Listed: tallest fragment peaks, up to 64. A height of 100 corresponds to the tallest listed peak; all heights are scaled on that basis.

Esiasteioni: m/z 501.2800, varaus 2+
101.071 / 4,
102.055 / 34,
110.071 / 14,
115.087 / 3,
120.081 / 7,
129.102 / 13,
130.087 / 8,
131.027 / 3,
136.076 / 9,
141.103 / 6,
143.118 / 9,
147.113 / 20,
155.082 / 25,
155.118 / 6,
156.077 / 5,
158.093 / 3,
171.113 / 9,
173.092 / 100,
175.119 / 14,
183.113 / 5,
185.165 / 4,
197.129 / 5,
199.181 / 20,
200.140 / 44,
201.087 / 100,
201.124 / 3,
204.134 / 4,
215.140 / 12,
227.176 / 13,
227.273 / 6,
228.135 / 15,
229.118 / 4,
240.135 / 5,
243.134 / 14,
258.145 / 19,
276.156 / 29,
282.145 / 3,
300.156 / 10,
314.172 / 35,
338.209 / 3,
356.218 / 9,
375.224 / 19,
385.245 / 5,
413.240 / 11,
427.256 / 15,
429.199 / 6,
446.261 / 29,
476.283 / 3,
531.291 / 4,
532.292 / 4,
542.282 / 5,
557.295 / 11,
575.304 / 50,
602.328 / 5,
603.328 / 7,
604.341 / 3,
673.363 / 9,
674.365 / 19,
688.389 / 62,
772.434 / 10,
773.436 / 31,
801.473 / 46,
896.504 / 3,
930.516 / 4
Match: AEIIEAVEK
Posterior probability: 0.99
Modified residues: none
Calculated monoisotopic mass: 1000.5441 Da
Observed mass: 1000.545 Da
Termini: one end was not made by the enzyme
Stretches of unproven order: none
Peak assignments:
101.071 / 4 (?),
102.055 / 34 (imm(E)),
110.071 / 14 (?),
115.087 / 3 (?),
120.081 / 7 (?),
129.102 / 13 (y1-H2O),
130.087 / 8 (y1-NH3),
131.027 / 3 (?),
136.076 / 9 (?),
141.103 / 6 (?),
143.118 / 9 (internal AV-CO),
147.113 / 20 (y1),
155.082 / 25 (?),
155.118 / 6 (?),
156.077 / 5 (?),
158.093 / 3 (?),
171.113 / 9 (internal AV),
173.092 / 100 (a2),
175.119 / 14 (?),
183.113 / 5 (?),
185.165 / 4 (?),
197.129 / 5 (?),
199.181 / 20 (internal II-CO),
200.140 / 44 (?),
201.087 / 100 (b2),
201.124 / 3 (internal VE-CO),
204.134 / 4 (?),
215.140 / 12 (internal EI-CO),
227.176 / 13 (internal II),
227.273 / 6 (?),
228.135 / 15 (?),
229.118 / 4 (internal VE),
240.135 / 5 (?),
243.134 / 14 (internal EI),
258.145 / 19 (y2-H2O),
276.156 / 29 (y2),
282.145 / 3 (internal EAV-H2O),
300.156 / 10 (internal EAV),
314.172 / 35 (b3),
338.209 / 3 (internal EII-H2O),
356.218 / 9 (internal EII),
375.224 / 19 (y3),
385.245 / 5 (?),
413.240 / 11 (internal IEAV),
427.256 / 15 (b4),
429.199 / 6 (internal EAVE),
446.261 / 29 (y4),
476.283 / 3 (?),
531.291 / 4 (?),
532.292 / 4 (?),
542.282 / 5 (?),
557.295 / 11 (y5-H2O),
575.304 / 50 (y5),
602.328 / 5 (?),
603.328 / 7 (?),
604.341 / 3 (?),
673.363 / 9 (?),
674.365 / 19 (?),
688.389 / 62 (y6),
772.434 / 10 (?),
773.436 / 31 (?),
801.473 / 46 (y7),
896.504 / 3 (?),
930.516 / 4 (y8)

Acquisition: Cleavage enzyme: trypsin. Fragmentation was carried out by HCD.